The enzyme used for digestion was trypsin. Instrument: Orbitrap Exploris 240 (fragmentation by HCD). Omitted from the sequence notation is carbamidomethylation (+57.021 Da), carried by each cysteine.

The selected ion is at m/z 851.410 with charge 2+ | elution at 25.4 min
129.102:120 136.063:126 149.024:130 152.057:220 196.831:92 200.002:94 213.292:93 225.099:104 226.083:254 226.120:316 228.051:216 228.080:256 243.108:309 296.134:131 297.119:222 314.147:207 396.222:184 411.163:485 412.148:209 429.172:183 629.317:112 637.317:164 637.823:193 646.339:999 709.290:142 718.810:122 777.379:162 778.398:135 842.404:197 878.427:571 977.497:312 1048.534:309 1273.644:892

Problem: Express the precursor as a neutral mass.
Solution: Neutral mass = 2 × (m/z − 1.00728) = 1700.805 Da.

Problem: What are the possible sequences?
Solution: QNADPQAVTMPATETK (high)

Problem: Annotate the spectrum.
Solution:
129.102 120 y1-H2O+
136.063 126 ?
149.024 130 ?
152.057 220 ?
196.831 92 ?
200.002 94 ?
213.292 93 ?
225.099 104 b2-H2O+
226.083 254 b2-NH3+
226.120 316 int. PQ
228.051 216 ?
228.080 256 ?
243.108 309 b2+
296.134 131 b3-H2O+
297.119 222 b3-NH3+
314.147 207 b3+
396.222 184 int. PQAV
411.163 485 b4-H2O+
412.148 209 b4-NH3+
429.172 183 b4+
629.317 112 y6-NH3+
637.317 164 ?
637.823 193 ?
646.339 999 y6+
709.290 142 ?
718.810 122 ?
777.379 162 y7+
778.398 135 ?
842.404 197 parent-H2O++
878.427 571 y8+
977.497 312 y9+
1048.534 309 y10+
1273.644 892 y12+

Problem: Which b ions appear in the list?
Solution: b2, b3 and b4.

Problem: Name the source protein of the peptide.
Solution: Melanoma-associated antigen D2 (MAGED2, Q9UNF1), residues 109 to 124.

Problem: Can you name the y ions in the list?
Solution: y6, y7, y8, y9, y10 and y12.

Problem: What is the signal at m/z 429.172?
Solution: m/z 429.172 is identified as b4+, representing the first 4 residues (QNAD), charge 1+.